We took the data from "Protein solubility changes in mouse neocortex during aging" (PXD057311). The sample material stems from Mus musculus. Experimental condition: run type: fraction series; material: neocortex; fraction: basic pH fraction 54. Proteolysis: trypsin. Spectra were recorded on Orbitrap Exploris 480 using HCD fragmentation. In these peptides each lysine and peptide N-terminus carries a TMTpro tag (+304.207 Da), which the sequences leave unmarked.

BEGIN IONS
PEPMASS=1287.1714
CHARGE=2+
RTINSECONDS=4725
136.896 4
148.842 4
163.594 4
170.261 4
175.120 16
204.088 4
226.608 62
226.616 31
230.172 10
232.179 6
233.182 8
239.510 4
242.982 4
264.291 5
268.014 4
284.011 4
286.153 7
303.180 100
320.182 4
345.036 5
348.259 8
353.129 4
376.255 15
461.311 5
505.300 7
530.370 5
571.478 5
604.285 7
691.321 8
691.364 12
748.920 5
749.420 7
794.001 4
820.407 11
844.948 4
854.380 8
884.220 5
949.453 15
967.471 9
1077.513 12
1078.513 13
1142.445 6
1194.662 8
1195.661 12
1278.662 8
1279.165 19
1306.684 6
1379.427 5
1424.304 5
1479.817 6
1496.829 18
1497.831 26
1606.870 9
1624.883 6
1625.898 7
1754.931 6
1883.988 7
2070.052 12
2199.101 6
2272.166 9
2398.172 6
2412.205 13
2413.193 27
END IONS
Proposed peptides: {"AEGEEEQPKLYSWDQR": "99%"}
Modifications: only the fixed ones | Elemental formula: C101[13C]14H175N25[15N]4O37 | Theoretical neutral mass: 2572.3055 Da | Mass error: +8.8 ppm | Explained intensity: 53% | Cleavages seen: 12 of 15 | Neutral mass: 2572.328 Da | Order taken from the database: G3-E4, P8-K9, W13-D14
Fragment matches:
175.120,y1
286.153,y2-NH3
303.180,y2
348.259,a1
376.255,b1
505.300,b2
530.370,int(PK)
604.285,y4
691.321,y5
691.364,b4
748.920,y9²⁺
749.420,y9²⁺ M+1
820.407,b5
854.380,y6
949.453,b6
967.471,y7
1077.513,b7
1078.513,b7 M+1
1278.662,prec-NH3²⁺
1279.165,prec-NH3²⁺ M+1
1479.817,y9-NH3
1496.829,y9
1497.831,y9 M+1
1606.870,b9
1624.883,y10
1625.898,y10 M+1